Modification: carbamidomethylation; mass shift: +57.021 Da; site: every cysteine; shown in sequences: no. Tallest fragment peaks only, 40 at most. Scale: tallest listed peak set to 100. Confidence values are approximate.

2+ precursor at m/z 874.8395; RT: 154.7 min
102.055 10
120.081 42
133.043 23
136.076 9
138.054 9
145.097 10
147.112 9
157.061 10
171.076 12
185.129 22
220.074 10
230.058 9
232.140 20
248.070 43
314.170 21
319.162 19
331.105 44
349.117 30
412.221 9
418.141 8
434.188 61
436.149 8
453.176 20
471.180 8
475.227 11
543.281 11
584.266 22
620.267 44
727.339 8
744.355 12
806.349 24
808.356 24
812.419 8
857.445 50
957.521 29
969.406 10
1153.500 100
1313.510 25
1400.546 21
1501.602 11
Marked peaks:
147.112,y1
319.162,y3
434.188,y4
620.267,y5
806.349,y6
969.406,y7
1153.500,y9
1313.510,y10
1400.546,y11
1501.602,y12
248.070,b2
349.117,b3
436.149,b4
230.058,b2-H2O
331.105,b3-H2O
418.141,b4-H2O
133.043,a1
220.074,a2
136.076,immonium Y
Ranked matches:
1) CSTSCPSYWWN[+0.9840]GDK	99%
Mods: deamidation on N11 | Molecular formula: C75H101N19O26S2 | Calculated monoisotopic mass: 1747.6607 Da | Precursor error: +2.2 ppm | Intensity explained: 58% | Species: Homo sapiens | Precursor neutral mass: 1747.664 Da | Order not shown by the fragments: C1-S2, P6-S7, G12-D13

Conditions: The material is from Homo sapiens. Experimental condition: fraction: 04. Fragmentation technique: HCD.